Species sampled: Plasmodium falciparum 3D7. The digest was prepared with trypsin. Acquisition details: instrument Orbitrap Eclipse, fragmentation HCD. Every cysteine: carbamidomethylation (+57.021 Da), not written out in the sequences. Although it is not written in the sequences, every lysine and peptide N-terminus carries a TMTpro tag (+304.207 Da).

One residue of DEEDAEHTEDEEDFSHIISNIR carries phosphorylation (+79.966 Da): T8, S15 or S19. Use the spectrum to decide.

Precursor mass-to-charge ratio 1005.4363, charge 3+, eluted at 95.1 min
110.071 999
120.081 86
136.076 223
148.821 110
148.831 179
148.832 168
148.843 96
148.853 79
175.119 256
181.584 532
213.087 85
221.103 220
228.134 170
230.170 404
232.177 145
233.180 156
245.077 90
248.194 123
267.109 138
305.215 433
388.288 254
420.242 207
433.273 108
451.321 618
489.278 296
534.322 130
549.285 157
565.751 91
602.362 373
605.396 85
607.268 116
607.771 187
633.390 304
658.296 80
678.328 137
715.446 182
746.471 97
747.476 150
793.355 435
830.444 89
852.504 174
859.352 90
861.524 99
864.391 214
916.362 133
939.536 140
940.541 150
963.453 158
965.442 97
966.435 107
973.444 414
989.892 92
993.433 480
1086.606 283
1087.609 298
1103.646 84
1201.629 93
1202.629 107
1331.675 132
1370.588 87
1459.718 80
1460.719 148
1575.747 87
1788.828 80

T8 carries the modification: DEEDAEHT[+79.9663]EDEEDFSHIISNIR. For y8 at 939.536, y9 at 1086.606 and y10 at 1201.629, T8 gives a match and placement on S15 gives none. It is T8, and not S19, that fits y4 at 489.278, y5 at 602.362 and y9 at 1086.606.

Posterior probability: 99%
Fragment annotation:
- 110.071: imm(H)
- 993.433: b6
- 793.355: b4
- 305.215: whole tag
- 602.362: y5
- 1087.609: y9 isotope
- 489.278: y4
- 1086.606: y9
- 175.119: y1
- 864.391: b5
- 420.242: b1
- 715.446: y6
- 852.504: y7
- 549.285: b2
- 940.541: y8 isotope
- 939.536: y8
- 678.328: b3
- 607.268: b8-H3PO4++
- 1202.629: y10 isotope
- 965.442: a6
- 1201.629: y10
- 565.751: b7++
- 120.081: imm(F)
- 1459.718: y12